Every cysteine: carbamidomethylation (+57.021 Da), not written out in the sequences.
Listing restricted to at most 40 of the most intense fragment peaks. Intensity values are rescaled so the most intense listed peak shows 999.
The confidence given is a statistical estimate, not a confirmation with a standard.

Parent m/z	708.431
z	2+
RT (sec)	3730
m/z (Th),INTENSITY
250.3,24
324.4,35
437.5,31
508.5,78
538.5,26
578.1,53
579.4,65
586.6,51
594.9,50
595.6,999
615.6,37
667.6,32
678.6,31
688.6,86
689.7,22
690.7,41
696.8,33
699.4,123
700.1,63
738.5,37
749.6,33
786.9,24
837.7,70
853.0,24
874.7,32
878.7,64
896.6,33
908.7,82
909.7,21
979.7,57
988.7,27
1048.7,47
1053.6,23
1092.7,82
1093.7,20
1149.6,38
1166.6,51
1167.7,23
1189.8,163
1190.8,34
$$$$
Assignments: {"y4": 437.5, "y5 +A": 508.5, "y6 +A": 579.4, "y7 +V": 678.6, "y8 +A": 749.6, "y9 +E": 878.7, "y12 +PTL": 1189.8, "y12(2+)": 595.6, "b5": 538.5, "b6 +E": 667.6, "b7 +A": 738.5, "b8 +V": 837.7, "b9 +A": 908.7, "b10 +A": 979.7, "b12 +LG": 1149.6, "y2-NH3": 250.3, "y11 or b11": 1092.7, "precursor-H2O(2+)": 699.4, "b9+i": 909.7, "y12+i": 1190.8}
Match: ILPTLEAVAALGNK(+6)
P(correct): 99%
Not ruled out: none found
Elemental formula: C58[13C]6H112N16O19
Monoisotopic mass: 1414.8491 Da
Matched intensity: 73%
Bonds covered: 8 of 13
Protein's organism: Homo sapiens
Residues the ladder does not order: P3-L5, L11-G12, N13-K14

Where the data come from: Species of origin: Homo sapiens. Sample details: strain: HCT116; material: cells; treatment: anti-FLAG immunoprecipitation (iChIP of p16INK4A locus). The protease used was trypsin. Spectra were recorded on LTQ Orbitrap Velos using CID fragmentation. Low-resolution MS/MS; allow 0.5 m/z on fragment masses.